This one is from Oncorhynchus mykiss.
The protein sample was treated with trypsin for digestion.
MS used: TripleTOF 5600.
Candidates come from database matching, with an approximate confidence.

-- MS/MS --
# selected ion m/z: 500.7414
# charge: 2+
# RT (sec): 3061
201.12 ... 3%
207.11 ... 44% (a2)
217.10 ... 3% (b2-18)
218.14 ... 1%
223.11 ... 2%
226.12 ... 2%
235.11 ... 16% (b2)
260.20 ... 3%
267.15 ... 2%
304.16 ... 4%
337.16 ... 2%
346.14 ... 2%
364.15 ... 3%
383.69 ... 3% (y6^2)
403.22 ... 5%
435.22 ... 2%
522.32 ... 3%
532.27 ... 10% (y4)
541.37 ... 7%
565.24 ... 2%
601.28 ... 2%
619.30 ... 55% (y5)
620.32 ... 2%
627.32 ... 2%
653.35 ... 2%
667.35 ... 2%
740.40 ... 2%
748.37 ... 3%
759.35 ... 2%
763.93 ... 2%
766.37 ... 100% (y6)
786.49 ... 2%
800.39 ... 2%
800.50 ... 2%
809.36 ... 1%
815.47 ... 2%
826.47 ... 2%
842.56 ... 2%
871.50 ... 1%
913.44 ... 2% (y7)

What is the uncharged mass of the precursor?
A neutral mass of 999.468 Da follows from (m/z − 1.00728) × 2.

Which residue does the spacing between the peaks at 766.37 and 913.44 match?
The interval measures 147.07 and matches phenylalanine (F), residue mass 147.07.

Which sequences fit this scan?
SFFSEVER
Match confidence: 99%

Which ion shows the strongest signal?
That's y6 at m/z 766.37, in other words the last 6 residues (FSEVER), charge 1+.